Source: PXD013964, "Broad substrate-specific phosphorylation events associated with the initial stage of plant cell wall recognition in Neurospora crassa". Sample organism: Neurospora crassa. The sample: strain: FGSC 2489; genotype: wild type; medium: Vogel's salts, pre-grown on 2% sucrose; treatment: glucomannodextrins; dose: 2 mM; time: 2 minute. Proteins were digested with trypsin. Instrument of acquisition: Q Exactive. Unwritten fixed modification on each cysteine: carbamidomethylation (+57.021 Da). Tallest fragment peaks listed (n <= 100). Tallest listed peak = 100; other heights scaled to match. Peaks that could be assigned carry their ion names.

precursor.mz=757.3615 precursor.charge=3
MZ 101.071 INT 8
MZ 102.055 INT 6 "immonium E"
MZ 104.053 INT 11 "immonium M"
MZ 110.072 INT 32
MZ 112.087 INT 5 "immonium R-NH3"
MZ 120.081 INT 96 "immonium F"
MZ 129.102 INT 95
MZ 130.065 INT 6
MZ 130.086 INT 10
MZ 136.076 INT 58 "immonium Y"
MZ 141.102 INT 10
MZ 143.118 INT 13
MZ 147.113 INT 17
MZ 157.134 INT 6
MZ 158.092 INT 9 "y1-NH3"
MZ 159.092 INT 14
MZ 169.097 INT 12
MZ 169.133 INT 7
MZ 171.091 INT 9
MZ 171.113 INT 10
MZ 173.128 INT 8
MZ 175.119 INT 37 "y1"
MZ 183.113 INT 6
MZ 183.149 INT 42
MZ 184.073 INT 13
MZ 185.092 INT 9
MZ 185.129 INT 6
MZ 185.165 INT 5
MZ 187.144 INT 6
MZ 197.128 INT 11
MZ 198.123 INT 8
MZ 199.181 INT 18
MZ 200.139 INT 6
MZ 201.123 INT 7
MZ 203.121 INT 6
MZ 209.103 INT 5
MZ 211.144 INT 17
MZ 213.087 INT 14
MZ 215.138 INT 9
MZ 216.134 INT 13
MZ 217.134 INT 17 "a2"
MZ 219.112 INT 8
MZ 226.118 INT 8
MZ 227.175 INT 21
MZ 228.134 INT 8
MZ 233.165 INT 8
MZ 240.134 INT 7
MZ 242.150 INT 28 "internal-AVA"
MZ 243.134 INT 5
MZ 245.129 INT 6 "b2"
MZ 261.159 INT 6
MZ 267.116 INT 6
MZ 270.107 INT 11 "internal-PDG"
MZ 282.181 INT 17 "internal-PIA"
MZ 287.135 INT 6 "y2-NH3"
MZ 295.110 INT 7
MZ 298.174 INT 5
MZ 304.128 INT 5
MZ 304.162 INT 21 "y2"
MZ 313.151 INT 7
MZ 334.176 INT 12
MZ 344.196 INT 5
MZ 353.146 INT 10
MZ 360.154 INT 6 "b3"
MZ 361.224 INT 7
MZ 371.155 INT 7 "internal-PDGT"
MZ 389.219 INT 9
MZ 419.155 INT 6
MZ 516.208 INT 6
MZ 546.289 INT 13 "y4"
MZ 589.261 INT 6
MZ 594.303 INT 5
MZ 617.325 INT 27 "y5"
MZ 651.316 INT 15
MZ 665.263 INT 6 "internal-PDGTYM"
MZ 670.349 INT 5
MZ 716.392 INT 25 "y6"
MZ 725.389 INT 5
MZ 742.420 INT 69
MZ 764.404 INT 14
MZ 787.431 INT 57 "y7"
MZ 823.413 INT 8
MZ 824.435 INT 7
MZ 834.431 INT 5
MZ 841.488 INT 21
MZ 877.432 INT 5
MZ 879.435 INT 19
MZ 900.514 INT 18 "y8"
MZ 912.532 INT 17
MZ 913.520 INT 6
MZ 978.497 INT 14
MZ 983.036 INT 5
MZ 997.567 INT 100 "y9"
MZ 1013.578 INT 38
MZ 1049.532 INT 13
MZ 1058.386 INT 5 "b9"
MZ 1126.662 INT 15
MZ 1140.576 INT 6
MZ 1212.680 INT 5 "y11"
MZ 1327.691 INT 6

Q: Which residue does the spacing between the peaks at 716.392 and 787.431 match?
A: With a residue mass of 71.037, alanine (A) matches the gap of 71.039.

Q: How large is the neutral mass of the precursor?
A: 2269.063 Da, from (m/z − 1.00728) × 3.

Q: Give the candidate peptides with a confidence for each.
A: FPDGTYMMDSKPIAVALEER (almost certain, 99%)

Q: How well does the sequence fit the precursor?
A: The deviation from the calculated m/z of 757.3659 is -5.8 ppm.

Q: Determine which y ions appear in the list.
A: y1, y2, y4, y5, y6, y7, y8, y9 and y11.